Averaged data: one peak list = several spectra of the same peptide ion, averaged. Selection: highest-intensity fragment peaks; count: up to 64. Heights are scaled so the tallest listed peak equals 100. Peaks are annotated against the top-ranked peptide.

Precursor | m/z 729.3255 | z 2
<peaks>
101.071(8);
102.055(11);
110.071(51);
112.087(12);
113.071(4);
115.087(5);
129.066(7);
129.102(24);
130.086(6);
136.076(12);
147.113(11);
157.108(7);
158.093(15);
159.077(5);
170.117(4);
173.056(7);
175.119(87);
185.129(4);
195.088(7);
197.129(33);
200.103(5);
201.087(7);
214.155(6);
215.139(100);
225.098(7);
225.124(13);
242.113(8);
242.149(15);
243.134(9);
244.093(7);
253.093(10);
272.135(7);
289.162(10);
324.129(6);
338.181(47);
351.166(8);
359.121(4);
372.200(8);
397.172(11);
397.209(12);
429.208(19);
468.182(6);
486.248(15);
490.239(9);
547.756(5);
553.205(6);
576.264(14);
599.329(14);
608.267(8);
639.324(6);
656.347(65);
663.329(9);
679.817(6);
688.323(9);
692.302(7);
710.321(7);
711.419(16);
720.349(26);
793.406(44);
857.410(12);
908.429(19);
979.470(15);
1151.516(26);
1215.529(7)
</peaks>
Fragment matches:
y1: 175.119
y2: 289.162
y5: 663.329
y6: 720.349
y7: 857.410
y7(2+): 429.208
y11: 1215.529
y11(2+): 608.267
b2: 243.134
b9: 908.429
y1-H2O: 157.108
y1-NH3: 158.093
y2-NH3: 272.135
y3-CH4SO: 372.200
y4-CH4SO: 486.248
y5-CH4SO: 599.329
y6-CH4SO: 656.347
y7-CH4SO: 793.406
y7-CH4SO(2+): 397.209
y9-CH4SO: 979.470
y11-CH4SO: 1151.516
y11-CH4SO(2+): 576.264
b2-H2O: 225.124
b4-H2O: 397.172
a1: 102.055
a2: 215.139
int(GD): 173.056
int(HG): 195.088
int(DH-CO): 225.098
int(GDA): 244.093
int(DH): 253.093
int(ADH): 324.129
int(GDAD): 359.121
H immonium: 110.071
R-NH3 immonium: 112.087
Proposed sequence: EIGDADHGLNM[Oxidation]NR, very high
PTMs: oxidation on M11; Backbone bonds with an ion: 7 of 12; Order not shown by the fragments: E1-I2, G3-D6, N10-M11

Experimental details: The sample was sourced from Escherichia coli. Fragmentation = HCD.